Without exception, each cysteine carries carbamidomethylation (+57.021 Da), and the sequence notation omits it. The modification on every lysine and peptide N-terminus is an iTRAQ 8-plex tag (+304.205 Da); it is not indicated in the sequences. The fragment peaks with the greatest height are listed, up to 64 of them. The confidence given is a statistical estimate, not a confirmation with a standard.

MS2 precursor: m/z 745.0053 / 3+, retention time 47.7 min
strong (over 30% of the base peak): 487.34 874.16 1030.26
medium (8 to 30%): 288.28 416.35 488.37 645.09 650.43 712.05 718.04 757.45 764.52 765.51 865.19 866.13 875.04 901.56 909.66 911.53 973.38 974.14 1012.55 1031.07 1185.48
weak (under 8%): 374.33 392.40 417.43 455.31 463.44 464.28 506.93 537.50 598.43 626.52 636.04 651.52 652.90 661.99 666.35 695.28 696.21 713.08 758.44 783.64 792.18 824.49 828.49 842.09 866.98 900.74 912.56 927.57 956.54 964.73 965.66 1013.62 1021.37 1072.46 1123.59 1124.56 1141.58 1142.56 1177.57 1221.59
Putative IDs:
1) SAYDSTM(+31.99)ETM(+15.99)NYAQIR (confidence 0.90)
Calculated mass: 2231.9982 Da; Source protein: ATP-citrate synthase (Acly, P16638); Position in protein: 576-591; Observed mass: 2231.994 Da; Order not fixed by the main ion series: D4-S5, T6-M7
Peak identities: y2 (288.28), b1 (392.40), y3 (416.35), y3 13C (417.43), b2 (463.44), y4 (487.34), y4 13C (488.37), y8^2 (506.93), a3 (598.43), b3 (626.52), y5 (650.43), y5 13C (651.52), b9^2 (661.99), y6 (764.52), y6 13C (765.51), b5 (828.49), b12-H2O^2 (865.19), b12^2 (874.16), a6 (901.56), b13^2 (909.66), y7 (911.53), y7 13C (912.56), b14^2 (973.38), y8 (1012.55), y8 13C (1013.62), b15^2 (1030.26), y9-H2O (1123.59), y9 (1141.58), y9 13C (1142.56), b8 (1221.59)

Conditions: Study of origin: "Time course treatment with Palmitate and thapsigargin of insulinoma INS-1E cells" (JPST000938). Sample source (organism): Rattus rattus. Conditions of this sample: material: INS-1E insulinoma cells; strain: INS-1E. The enzyme used for digestion was trypsin. The peptide ions were fragmented by CID; the mass spectrometer was LTQ Orbitrap Velos. Fragment tolerance: 0.5 m/z.